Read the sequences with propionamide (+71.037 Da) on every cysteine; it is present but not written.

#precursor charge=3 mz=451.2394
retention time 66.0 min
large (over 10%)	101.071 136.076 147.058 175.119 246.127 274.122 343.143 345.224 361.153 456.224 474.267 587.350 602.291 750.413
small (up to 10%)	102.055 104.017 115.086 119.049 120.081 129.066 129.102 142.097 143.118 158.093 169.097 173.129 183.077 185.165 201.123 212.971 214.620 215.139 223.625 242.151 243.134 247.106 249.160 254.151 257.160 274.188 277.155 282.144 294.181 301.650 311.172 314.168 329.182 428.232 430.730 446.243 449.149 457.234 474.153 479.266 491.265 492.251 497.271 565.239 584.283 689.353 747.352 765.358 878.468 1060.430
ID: CVSIQYLEAVR (99%)
Modifications: only the fixed ones
Molecular formula: C59H98N16O18S
Mass error: -0.1 ppm
Cleavages seen: 9 of 10
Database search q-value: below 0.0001
Source protein: N-acyl-aliphatic-L-amino acid amidohydrolase (ACY1, F1MR63)
Position in protein: 133-143
Species: Bos taurus
Measured neutral mass: 1350.696 Da
Peaks accounted for:
m/z 101.07: immonium Q
m/z 102.06: immonium E
m/z 136.08: immonium Y
m/z 147.06: a1
m/z 158.09: y1-NH3
m/z 173.13: internal SI-CO
m/z 175.12: y1
m/z 201.12: internal SI
m/z 215.14: internal LE-CO
m/z 242.15: internal IQ
m/z 243.13: internal LE
m/z 246.13: a2
m/z 249.16: internal YL-CO
m/z 257.16: y2-NH3
m/z 274.12: b2
m/z 274.19: y2
m/z 277.16: internal YL
m/z 294.18: y5 2+
m/z 311.17: internal SIQ-H2O
m/z 314.17: internal LEA
m/z 329.18: internal SIQ
m/z 343.14: b3-H2O
m/z 345.22: y3
m/z 361.15: b3
m/z 430.73: y7-H2O 2+
m/z 456.22: b4-H2O
m/z 474.27: y4
m/z 584.28: b5-H2O
m/z 587.35: y5
m/z 602.29: b5
m/z 747.35: b6-H2O
m/z 750.41: y6
m/z 765.36: b6
m/z 878.47: y7

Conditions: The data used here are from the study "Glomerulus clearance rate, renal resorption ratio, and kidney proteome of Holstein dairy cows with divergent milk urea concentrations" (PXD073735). Taxon: Bos taurus. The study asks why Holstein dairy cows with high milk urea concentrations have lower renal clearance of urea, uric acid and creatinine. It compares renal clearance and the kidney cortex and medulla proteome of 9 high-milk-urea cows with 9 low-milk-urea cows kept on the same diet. Experimental condition: strain: German Holstein; material: kidney cortex and medulla; medium: total mixed ration, 15% crude protein. Digested with trypsin. The experiment used Q Exactive HF as its mass spectrometer.